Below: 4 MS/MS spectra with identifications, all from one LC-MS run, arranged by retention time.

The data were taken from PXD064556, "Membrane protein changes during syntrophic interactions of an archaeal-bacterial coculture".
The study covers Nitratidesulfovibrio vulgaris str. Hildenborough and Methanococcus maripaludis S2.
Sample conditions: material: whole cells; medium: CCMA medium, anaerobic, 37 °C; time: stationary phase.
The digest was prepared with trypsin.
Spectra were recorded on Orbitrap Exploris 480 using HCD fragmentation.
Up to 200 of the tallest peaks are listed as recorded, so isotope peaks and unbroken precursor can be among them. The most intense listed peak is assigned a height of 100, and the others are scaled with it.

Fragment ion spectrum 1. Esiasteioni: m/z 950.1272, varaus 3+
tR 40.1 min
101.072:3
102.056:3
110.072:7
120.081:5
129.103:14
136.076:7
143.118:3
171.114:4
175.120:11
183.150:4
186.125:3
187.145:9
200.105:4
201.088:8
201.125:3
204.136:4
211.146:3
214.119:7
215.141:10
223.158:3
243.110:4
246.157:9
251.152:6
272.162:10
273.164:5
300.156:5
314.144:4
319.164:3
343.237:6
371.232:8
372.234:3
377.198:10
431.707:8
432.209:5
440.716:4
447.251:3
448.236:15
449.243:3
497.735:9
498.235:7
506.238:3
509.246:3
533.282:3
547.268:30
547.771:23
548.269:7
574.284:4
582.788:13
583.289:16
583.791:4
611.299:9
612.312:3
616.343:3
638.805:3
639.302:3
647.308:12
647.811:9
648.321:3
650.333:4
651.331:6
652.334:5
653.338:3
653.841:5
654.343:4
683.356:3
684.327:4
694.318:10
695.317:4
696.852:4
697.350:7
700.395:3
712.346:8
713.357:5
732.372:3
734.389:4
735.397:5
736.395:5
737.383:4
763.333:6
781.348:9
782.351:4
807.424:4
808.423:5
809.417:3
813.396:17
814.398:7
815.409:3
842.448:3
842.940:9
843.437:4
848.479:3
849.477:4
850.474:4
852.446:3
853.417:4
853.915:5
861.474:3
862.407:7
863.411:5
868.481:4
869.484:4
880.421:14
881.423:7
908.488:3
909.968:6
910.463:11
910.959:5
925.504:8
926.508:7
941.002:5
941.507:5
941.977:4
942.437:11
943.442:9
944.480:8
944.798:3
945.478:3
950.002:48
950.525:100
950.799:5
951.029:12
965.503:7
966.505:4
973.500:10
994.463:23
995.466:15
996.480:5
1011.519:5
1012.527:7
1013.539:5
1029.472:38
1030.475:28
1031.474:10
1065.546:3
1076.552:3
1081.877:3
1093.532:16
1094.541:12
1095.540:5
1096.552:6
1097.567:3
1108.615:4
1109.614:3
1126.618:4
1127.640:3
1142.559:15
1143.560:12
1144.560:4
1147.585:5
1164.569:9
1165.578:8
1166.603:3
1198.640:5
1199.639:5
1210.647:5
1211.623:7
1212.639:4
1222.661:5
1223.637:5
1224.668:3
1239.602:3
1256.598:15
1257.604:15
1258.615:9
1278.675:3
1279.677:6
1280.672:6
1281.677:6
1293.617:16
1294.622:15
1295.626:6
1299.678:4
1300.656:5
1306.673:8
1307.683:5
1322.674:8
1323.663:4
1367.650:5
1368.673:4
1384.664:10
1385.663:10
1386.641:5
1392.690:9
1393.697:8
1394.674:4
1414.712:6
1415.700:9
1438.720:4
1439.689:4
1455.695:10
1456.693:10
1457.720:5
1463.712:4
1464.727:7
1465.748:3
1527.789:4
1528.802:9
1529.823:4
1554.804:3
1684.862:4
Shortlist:
1) HLEEGGASVNVAEVAQNLSETTYAMAR isolated at M+1 (very strong, 99%)
Molecular formula: C119H191N35O44S
Theoretical neutral mass: 2846.3505 Da
Backbone bonds with an ion: 21 of 26
Stretches of unproven order: H1-L2, E3-A7
Peak annotations: imm(Q) 101.072, imm(E) 102.056, imm(H) 110.072, imm(Y) 136.076, internal VA-CO 143.118, internal VA 171.114, y1 175.120, internal VN-CO 186.125, internal AQ 200.105, internal AE 201.088, internal LS 201.125, internal VN 214.119, a2 223.158, internal QN 243.110, y2 246.157, b2 251.152, internal VAE 300.156, y3 377.198, b9-H2O^2 431.707, b9-H2O^2+i 432.209, b9^2 440.716, y4 448.236, y4+i 449.243, b10^2 497.735, b10^2+i 498.235, y9-H2O^2 506.238, b11^2 547.268, b11^2+i 547.771, b11^2+2i 548.269, b12^2 582.788, b12^2+i 583.289, b12^2+2i 583.791, y5 611.299, b13^2 647.308, b13^2+i 647.811, b7 694.318, b7+i 695.317, y6 712.346, b8-H2O 763.333, b8 781.348, b8+i 782.351, y7 813.396, y7+i 814.398, b17^2 853.417, b17^2+i 853.915, b9-H2O 862.407, b9-H2O+i 863.411, b9 880.421, b9+i 881.423, y8 942.437, y8+i 943.442, b10 994.463, b10+i 995.466, y9 1029.472, y9+i 1030.475, y9+2i 1031.474, b11 1093.532, b11+i 1094.541, b11+2i 1095.540, b11+3i 1096.552, y10 1142.559, y10+i 1143.560, y10+2i 1144.560, b12 1164.569, b12+i 1165.578, y11 1256.598, y11+i 1257.604, y11+2i 1258.615, b13 1293.617, b13+i 1294.622, b13+2i 1295.626, y12 1384.664, y12+i 1385.663, b14 1392.690, b14+i 1393.697, y13 1455.695, y13+i 1456.693, b15 1463.712, b15+i 1464.727

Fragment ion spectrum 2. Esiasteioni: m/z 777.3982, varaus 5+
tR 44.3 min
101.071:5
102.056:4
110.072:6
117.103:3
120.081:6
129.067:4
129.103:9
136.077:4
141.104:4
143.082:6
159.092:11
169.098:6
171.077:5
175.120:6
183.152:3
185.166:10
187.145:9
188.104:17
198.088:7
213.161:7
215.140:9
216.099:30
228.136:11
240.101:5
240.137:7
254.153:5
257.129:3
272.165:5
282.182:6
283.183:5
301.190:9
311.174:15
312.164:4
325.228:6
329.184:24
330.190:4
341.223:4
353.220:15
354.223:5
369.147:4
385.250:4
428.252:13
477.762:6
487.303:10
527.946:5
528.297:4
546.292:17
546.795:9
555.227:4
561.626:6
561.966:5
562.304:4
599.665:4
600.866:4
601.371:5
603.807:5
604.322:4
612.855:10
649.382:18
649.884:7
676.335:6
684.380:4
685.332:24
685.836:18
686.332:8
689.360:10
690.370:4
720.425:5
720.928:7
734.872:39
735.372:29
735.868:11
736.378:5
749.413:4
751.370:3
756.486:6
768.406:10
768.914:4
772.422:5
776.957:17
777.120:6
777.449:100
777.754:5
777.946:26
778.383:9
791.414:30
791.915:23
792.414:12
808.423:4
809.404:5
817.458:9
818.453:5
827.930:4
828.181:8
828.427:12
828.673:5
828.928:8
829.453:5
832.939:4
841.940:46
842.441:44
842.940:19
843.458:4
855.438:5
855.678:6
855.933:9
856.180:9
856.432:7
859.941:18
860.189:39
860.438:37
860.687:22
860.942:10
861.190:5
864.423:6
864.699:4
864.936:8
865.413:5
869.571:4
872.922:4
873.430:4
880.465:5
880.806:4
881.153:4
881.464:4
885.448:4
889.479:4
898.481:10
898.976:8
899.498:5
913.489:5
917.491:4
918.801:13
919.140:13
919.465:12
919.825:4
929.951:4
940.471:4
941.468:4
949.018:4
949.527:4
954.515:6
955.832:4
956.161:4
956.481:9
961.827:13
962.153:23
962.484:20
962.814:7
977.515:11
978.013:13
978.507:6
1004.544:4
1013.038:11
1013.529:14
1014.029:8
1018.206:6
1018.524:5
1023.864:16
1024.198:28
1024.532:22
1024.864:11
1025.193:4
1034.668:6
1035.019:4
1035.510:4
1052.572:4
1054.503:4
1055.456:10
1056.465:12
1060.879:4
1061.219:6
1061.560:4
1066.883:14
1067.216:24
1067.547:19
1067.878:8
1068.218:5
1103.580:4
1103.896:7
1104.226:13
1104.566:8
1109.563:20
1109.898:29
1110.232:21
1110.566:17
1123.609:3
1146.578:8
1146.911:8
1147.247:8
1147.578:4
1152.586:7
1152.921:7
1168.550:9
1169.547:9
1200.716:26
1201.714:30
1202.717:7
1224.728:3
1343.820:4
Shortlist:
1) NTLVQQEWEDTDREIAGTLTLVYDHHKSDLAQR isolated at M+1 (strong, 95%)
Molecular formula: C167H261N49O58
Theoretical neutral mass: 3880.8980 Da
Backbone bonds with an ion: 20 of 32
Stretches of unproven order: N1-T2, Q5-W8, T11-I15, G17-T18, S28-D29, L30-Q32
Peak annotations: imm(Q) 101.071, imm(E) 102.056, imm(H) 110.072, internal AG 129.067, imm(Y) 136.077, imm(W) 159.092, y1 175.120, internal LV-CO 185.166, internal TL-CO 187.145, a2 188.104, b2-H2O 198.088, internal LV 213.161, internal TL 215.140, b2 216.099, internal VQ 228.136, a3 301.190, b3-H2O 311.174, b3 329.184, b3+i 330.190, b4 428.252, y8^2 477.762, y4 487.303, y13^3 527.946, y9^2 546.292, y9^2+i 546.795, y14^3 561.626, y10^2 603.807, y11-H2O^2 676.335, y11^2 685.332, y11^2+i 685.836, y11^2+2i 686.332, y6 689.360, y12^2 734.872, y12^2+i 735.372, y12^2+2i 735.868, y13^2 791.414, y13^2+i 791.915, y13^2+2i 792.414, y7 817.458, y14-H2O^2 832.939, y14^2 841.940, y14^2+i 842.441, y14^2+2i 842.940, y23^3 880.465, y23^3+i 880.806, y15-H2O^2 889.479, y15^2 898.481, y15^2+i 898.976, y24^3 918.801, y24^3+i 919.140, y8 954.515, y25^3 961.827, y25^3+i 962.153, y25^3+2i 962.484, y25^3+3i 962.814, y17^2 977.515, y17^2+i 978.013, y17^2+2i 978.507, y18^2 1013.038

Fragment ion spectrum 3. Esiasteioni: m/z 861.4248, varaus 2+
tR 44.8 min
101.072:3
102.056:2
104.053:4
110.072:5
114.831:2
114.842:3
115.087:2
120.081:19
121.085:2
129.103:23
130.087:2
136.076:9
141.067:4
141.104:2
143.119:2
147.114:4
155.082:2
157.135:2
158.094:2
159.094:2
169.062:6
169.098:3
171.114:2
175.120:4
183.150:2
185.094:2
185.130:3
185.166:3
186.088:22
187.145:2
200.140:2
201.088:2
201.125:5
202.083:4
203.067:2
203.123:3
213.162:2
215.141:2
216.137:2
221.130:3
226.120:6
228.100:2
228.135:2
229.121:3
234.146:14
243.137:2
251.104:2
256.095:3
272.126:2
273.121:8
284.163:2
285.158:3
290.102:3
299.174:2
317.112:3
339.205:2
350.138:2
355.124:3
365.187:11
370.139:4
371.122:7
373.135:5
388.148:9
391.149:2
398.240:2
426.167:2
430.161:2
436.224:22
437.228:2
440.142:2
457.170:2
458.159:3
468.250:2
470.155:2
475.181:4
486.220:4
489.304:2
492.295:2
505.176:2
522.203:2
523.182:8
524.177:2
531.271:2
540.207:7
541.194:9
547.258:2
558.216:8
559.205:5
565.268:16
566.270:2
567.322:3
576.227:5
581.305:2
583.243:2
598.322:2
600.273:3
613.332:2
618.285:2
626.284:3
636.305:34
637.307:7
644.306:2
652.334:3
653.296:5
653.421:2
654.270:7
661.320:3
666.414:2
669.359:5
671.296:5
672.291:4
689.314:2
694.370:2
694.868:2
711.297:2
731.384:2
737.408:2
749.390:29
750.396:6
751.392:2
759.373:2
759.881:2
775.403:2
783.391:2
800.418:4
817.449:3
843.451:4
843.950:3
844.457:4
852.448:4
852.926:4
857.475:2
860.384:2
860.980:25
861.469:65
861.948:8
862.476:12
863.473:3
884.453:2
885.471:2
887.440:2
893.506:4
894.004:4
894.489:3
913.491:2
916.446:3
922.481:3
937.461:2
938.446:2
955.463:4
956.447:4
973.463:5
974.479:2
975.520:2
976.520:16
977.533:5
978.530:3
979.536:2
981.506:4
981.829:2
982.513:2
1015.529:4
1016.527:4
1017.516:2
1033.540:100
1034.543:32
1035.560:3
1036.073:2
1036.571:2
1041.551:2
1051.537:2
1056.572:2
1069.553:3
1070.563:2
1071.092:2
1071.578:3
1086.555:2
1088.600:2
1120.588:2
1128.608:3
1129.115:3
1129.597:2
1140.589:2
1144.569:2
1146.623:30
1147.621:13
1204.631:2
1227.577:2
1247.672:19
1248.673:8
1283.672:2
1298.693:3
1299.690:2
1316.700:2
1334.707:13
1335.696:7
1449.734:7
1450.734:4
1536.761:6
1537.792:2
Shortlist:
1) ANSDSTIGNIIAEAMSK (very strong, 99%)
Molecular formula: C70H120N20O28S
Theoretical neutral mass: 1720.8302 Da
Backbone bonds with an ion: 14 of 16
Termini: one end was not made by the enzyme
Stretches of unproven order: A1-N2, N9-I10
Peak annotations: imm(E) 102.056, imm(M) 104.053, y1-H2O 129.103, y1-NH3 130.087, internal IG-CO 143.119, y1 147.114, internal IA-CO 157.135, a2 158.094, b2-NH3 169.062, internal IG 171.114, internal IA 185.130, b2 186.088, internal TI-CO 187.145, internal NI-CO 200.140, internal AE 201.088, internal NS 202.083, internal SD 203.067, internal TI 215.141, y2-H2O 216.137, internal NI 228.135, y2 234.146, b3-NH3 256.095, internal AEA 272.126, b3 273.121, internal IGN 285.158, internal SDS 290.102, internal NSD 317.112, y3 365.187, b4-H2O 370.139, b4-NH3 371.122, b4 388.148, internal SDST 391.149, internal IGNI 398.240, y4 436.224, y4+i 437.228, b5-H2O 457.170, b5-NH3 458.159, b5 475.181, y5-H2O 547.258, b6-H2O 558.216, b6-NH3 559.205, y5 565.268, y5+i 566.270, b6 576.227, y6 636.305, y6+i 637.307, a7 661.320, b7-H2O 671.296, b7-NH3 672.291, b7 689.314, y7-H2O 731.384, y7 749.390, y7+i 750.396, y7+2i 751.392, b10 973.463, y9 976.520, y10-H2O 1015.529, y10-H2O+i 1016.527, y10 1033.540, y10+i 1034.543, b11 1086.555, y11-H2O 1128.608, y11-NH3 1129.597, y11 1146.623, y11+i 1147.621, y12 1247.672, y12+i 1248.673, y13-H2O 1316.700, y13 1334.707, y14 1449.734, y14+i 1450.734, y15 1536.761

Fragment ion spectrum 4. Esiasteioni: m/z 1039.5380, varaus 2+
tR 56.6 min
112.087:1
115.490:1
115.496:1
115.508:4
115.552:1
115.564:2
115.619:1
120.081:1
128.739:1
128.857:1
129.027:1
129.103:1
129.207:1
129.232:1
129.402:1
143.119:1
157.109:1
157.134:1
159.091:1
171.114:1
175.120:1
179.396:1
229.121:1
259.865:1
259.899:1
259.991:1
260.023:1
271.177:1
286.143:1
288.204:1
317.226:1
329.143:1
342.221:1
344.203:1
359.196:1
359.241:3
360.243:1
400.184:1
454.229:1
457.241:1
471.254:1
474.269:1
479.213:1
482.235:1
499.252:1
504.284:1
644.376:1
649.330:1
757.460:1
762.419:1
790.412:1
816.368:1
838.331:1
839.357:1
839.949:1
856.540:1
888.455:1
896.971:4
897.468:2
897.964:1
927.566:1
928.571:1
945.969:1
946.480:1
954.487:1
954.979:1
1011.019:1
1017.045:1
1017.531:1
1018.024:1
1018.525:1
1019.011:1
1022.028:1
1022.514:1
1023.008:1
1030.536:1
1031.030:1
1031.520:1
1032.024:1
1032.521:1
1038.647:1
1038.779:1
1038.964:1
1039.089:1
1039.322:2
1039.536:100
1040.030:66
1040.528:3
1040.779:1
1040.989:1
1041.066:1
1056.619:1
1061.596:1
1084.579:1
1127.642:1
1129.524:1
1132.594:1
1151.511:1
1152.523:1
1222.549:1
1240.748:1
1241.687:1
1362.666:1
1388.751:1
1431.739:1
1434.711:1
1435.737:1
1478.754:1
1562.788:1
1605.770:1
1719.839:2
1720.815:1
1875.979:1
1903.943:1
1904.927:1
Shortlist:
1) AVDNVMGEIAEAVIGLDALR plus a sodium ion in place of a proton (+21.982 Da), site not determined (strong, 90%)
Peak annotations: imm(R-NH3) 112.087, a2 143.119, y1-H2O 157.109, b2 171.114, y1 175.120, internal LD 229.121, y2-NH3 271.177, b3 286.143, y2 288.204, y3-NH3 342.221, y3 359.241, y3+i 360.243, b4 400.184, y4-NH3 457.241, y4 474.269, b5-NH3 482.235, b5 499.252, y6 644.376, y7 757.460, y15^2 790.412, b8 838.331, y16^2 839.949, y8 856.540, y17-NH3^2 888.455, y17^2 896.971, y17^2+i 897.468, y17^2+2i 897.964, y9 927.566, y9+i 928.571, y18-NH3^2 945.969, y18^2 954.487, precursor-H2O^2 1030.536, precursor-H2O^2+i 1031.030, precursor^2 1039.536, precursor^2+i 1040.030, precursor^2+2i 1040.528, y10 1056.619, y11 1127.642, b11 1151.511, b11+i 1152.523, b12 1222.549, y12 1240.748, y14-NH3 1431.739, b14 1434.711, y15-NH3 1562.788, b17 1719.839, b19 1903.943